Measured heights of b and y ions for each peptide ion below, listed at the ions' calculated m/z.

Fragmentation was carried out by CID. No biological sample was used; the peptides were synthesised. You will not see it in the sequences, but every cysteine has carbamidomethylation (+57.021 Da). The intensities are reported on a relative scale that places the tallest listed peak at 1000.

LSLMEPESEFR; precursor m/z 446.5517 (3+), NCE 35
175.119,197 [y1];201.123,866 [b2];226.119,56 [y3++];269.635,61 [y4++];314.207,250 [b3];322.187,158 [y2]
334.156,99 [y5++];382.682,741 [y6++];445.248,29 [b4];447.204,17 [y7++];451.230,18 [y3];512.724,506 [y8++]
538.262,613 [y4];569.266,1000 [y9++];574.291,732 [b5];612.782,182 [y10++];667.305,60 [y5];671.343,33 [b6]
764.357,104 [y6];800.386,14 [b7];893.400,18 [y7];1024.440,4 [y8]

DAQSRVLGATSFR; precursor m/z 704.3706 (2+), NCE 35
315.130,3 [b3];322.187,4 [y2];329.169,2 [b6++];376.208,7 [y7++];402.162,2 [b4];409.219,13 [y3]
414.222,1 [b8++];500.265,1 [b10++];510.267,15 [y4];547.309,11 [y10++];558.263,17 [b5];581.304,16 [y5]
611.339,24 [y11++];638.326,107 [y6];646.857,1000 [y12++];657.331,12 [b6];751.410,54 [y7];770.416,26 [b7]
827.437,16 [b8];850.478,61 [y8];898.474,26 [b9];999.522,24 [b10];1006.579,2 [y9];1086.554,12 [b11]
1093.611,1 [y10];1221.670,1 [y11];1233.622,42 [b12]

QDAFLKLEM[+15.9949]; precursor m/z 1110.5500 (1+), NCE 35
315.130,11 [b3];408.180,31 [y3];462.198,70 [b4];536.275,499 [y4];575.282,187 [b5];649.359,335 [y5]
703.377,172 [b6];796.427,192 [y6];816.461,574 [b7];867.464,919 [y7];945.504,1000 [b8];982.491,80 [y8]

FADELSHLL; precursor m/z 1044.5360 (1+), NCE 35
334.140,4 [b3];382.245,52 [y3];463.182,5 [b4];469.277,45 [y4];576.266,6 [b5];582.361,30 [y5]
663.298,13 [b6];711.404,35 [y6];800.357,307 [b7];826.430,35 [y7];897.468,4 [y8];913.441,1000 [b8]